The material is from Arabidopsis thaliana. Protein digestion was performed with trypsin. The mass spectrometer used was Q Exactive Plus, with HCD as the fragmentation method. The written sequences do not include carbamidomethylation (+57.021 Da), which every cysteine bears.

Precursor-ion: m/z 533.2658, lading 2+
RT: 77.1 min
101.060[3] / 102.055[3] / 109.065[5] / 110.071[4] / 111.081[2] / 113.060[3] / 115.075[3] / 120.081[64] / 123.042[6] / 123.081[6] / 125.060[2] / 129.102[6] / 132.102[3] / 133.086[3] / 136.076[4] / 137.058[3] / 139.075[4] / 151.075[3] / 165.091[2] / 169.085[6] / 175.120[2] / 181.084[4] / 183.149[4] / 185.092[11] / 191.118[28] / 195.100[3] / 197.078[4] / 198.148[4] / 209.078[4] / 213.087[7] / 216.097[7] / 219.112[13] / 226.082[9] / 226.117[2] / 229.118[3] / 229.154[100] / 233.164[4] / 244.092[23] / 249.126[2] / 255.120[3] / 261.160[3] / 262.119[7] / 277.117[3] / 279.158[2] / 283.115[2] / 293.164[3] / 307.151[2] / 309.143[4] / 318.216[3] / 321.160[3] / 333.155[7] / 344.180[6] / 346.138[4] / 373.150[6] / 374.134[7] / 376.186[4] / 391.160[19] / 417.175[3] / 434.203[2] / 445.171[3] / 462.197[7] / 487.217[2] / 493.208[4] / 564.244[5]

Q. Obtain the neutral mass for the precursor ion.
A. 1064.517 Da, obtained as 2 × (m/z − 1.00728).

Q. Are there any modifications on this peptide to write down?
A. No modifications to list.

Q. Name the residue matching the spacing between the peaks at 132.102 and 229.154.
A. The spacing comes out at 97.052. That corresponds to proline (P), residue mass 97.053.

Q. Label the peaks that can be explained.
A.
132.102,y1 +L
229.154,y2 +P
344.180,y3 +D
219.112,b2 +AF
333.155,b3 +N
462.197,b4 +E
445.171,b4-NH3
191.118,a2
434.203,a4
185.092,DP-CO internal
213.087,DP internal
216.097,NE-CO internal
226.082,NE-H2O internal
229.118,LD internal
233.164,FL-CO internal
244.092,NE internal
261.160,FL internal
262.119,FN internal
277.117,EF internal
373.150,FNE-H2O internal
376.186,FLD internal
391.160,FNE internal
102.055,immonium E
120.081,immonium F

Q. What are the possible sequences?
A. AFNEFLDPL 99%

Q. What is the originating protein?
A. Heat shock protein 90-5, chloroplastic (HSP90-5, Q9SIF2), residues 355 to 363; number of other genes with the same peptide: 2.

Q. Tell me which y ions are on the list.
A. y1, y2 and y3.